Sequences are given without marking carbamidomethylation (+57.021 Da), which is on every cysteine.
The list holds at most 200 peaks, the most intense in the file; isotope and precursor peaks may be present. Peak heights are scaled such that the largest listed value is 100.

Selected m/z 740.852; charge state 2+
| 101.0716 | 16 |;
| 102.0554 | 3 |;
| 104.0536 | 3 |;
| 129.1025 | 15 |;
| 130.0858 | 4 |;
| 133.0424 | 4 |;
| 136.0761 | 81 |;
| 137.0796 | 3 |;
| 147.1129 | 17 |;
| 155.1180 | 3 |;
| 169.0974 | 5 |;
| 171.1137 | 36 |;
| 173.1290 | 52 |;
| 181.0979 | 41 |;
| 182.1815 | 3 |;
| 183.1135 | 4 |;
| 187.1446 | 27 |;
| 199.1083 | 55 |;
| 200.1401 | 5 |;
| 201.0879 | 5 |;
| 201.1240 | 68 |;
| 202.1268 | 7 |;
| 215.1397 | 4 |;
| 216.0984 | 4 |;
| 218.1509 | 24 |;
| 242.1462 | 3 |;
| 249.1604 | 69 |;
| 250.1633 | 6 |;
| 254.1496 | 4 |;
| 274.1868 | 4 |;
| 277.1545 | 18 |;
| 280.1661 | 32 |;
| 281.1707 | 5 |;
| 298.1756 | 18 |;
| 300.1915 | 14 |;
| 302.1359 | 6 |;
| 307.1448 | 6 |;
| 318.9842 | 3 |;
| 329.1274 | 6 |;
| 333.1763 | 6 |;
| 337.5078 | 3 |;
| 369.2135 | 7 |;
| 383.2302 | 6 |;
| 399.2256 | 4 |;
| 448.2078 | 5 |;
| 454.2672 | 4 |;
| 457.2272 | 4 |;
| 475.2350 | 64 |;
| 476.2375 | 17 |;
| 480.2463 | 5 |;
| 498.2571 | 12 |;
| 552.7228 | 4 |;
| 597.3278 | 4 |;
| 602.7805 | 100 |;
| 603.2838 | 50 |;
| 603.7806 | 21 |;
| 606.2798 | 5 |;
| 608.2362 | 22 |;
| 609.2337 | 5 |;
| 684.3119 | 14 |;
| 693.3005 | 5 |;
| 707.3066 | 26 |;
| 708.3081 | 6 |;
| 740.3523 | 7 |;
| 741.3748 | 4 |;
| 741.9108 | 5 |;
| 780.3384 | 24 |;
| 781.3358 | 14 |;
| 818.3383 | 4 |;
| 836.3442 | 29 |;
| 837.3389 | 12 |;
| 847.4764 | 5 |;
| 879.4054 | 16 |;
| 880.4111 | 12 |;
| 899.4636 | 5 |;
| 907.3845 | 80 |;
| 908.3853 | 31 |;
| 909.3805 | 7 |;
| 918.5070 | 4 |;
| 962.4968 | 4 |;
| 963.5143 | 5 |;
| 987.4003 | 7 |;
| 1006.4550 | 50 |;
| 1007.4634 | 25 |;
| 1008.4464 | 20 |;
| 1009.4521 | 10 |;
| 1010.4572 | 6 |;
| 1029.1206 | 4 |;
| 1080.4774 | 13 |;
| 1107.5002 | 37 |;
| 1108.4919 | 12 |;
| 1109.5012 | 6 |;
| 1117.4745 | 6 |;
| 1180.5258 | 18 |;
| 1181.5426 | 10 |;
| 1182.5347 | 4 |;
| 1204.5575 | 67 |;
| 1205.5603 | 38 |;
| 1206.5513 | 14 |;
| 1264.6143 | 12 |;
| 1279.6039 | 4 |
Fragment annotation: imm E = 102.0554; y1-H2O = 129.1025; y1-NH3 = 130.0858; imm C(cam) = 133.0424; imm Y = 136.0761; imm Y isotope = 137.0796; y1 = 147.1129; internal VA = 171.1137; internal PT-H2O = 181.0979; internal PT = 199.1083; y2-H2O = 200.1401; internal AE = 201.0879; y2-NH3 = 201.1240; y2-NH3 isotope = 202.1268; y2 = 218.1509; a2 = 249.1604; a2 isotope = 250.1633; b2 = 277.1545; internal PTV-H2O = 280.1661; internal PTV-H2O isotope = 281.1707; internal PTV = 298.1756; y3 = 333.1763; internal PTVA = 369.2135; internal VAEV = 399.2256; y4 = 448.2078; internal PTVAE = 498.2571; internal PTVAEV = 597.3278; y11^2+ = 602.7805; y11^2+ isotope = 603.2838; y11^2+ 2nd isotope = 603.7806; y5 = 608.2362; y5 isotope = 609.2337; y12^2+ = 684.3119; y6 = 707.3066; y6 isotope = 708.3081; y7-H2O = 818.3383; y7 = 836.3442; y8 = 907.3845; y8 isotope = 908.3853; y8 2nd isotope = 909.3805; y9 = 1006.4550; y9 isotope = 1007.4634; y10 = 1107.5002; y11 = 1204.5575; y11 isotope = 1205.5603
ID: IYPTVAEVCDDAK
Probability: 99%
Other candidates: none in contention
Mods: only the fixed ones
Formula: C64H101N15O23S
Monoisotopic mass: 1479.6915 Da
Backbone bonds with an ion: 12 of 12
Species: Homo sapiens

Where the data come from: The sample originates from Homo sapiens. Sample conditions: material: cells; extract: HLA class I bound peptides (immunoprecipitation); fraction: SCX fraction 1. Frag. method: HCD.